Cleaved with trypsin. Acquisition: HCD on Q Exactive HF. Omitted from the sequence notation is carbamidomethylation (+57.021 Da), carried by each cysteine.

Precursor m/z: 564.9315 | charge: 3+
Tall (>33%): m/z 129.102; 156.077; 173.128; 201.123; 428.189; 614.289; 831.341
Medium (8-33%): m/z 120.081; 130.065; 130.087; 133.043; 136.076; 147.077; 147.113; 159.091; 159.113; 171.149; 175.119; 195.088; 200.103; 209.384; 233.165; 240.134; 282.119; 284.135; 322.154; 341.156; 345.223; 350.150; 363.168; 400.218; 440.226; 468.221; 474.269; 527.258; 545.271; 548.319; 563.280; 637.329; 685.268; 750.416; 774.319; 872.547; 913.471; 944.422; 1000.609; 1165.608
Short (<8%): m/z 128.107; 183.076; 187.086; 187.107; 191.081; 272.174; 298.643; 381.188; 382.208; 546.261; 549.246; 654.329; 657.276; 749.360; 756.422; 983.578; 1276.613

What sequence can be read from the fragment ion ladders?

The 3+ precursor at m/z 564.9315 corresponds to a neutral mass of 1691.773 Da.

y series (read from the C-terminus; start 19.018, water plus a proton):
y1 147.077: +128.059 = Q
y2 284.135: +137.058 = H
y3 341.156: +57.021 = G
y4 428.189: +87.033 = S
y5 527.258: +99.069 = V
y6 614.289: +87.031 = S
y7 774.319: +160.030 = C(+57.02)
y8 831.341: +57.022 = G
y9 944.422: +113.081 = L/I
End of the y ladder to MH+: 748.36 = an unassigned stretch

Here is the b series, read from the N-terminus and starting from a proton (1.007):
b2 201.123: +200.116 = a gap (could be L/I + S, or T + V, in either order)
b4 400.218: +199.095 = a gap (could be A + Q, in either order)
b5 563.280: +163.062 = Y
b6 749.360: +186.080 = W

So far the sequence reads <gap 200.116><gap 199.095>YWLGCSVSGHQ, with masses in place of the unread parts. L = Leu or Ile.

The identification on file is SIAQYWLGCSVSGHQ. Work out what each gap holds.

Gap 200.116 -> SI (200.116)
Gap 199.095 -> AQ (199.096)
Whole peptide: calculated 1691.773 Da, measured 1691.773.

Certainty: 0.99
Assignments:
133.043	immonium C(cam)
136.076	immonium Y
147.077	y1
159.091	immonium W
159.113	int. SV-CO
173.128	a2
187.107	int. SV
195.088	int. GH
200.103	int. AQ
201.123	b2
282.119	int. SGH
284.135	y2
298.643	y6-H2O(2+)
322.154	int. YW-CO
341.156	y3
350.150	int. YW
363.168	int. AQY
381.188	int. VSGH
382.208	b4-H2O
400.218	b4
428.189	y4
527.258	y5
545.271	b5-H2O
546.261	b5-NH3
549.246	int. AQYW
563.280	b5
614.289	y6
749.360	b6
774.319	y7
831.341	y8
944.422	y9